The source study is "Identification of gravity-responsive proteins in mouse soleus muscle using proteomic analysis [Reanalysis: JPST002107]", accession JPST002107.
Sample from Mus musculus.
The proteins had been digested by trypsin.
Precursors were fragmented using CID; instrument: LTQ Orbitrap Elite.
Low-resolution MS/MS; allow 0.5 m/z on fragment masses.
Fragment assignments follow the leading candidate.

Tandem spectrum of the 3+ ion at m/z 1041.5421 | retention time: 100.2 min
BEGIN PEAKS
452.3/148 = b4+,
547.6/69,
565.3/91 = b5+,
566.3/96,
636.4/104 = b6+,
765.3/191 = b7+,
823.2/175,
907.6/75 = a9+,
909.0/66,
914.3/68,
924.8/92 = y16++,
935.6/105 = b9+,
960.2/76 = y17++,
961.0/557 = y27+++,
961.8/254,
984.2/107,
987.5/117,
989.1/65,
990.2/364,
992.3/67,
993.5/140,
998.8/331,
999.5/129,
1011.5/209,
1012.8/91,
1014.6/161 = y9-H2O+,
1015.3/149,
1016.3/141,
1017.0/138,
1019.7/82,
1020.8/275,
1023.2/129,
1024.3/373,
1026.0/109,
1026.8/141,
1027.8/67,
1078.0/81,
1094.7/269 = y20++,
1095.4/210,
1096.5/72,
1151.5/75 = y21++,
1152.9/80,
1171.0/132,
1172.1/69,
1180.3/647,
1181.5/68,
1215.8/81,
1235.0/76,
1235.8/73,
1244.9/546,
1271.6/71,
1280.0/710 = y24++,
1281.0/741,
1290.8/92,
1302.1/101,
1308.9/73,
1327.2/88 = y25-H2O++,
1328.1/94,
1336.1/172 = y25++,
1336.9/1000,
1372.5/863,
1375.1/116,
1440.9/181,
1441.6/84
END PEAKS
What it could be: {"[+57.0215]-VSHALAEGLGVIAC[+57.0215]IGEKLDEREAGITEK": "unlikely", "VSH[+57.0215]ALAEGLGVIAC[+57.0215]IGEKLDEREAGITEK": "unlikely"}
The fragments leave the site open.
Measured neutral mass: 3121.604 Da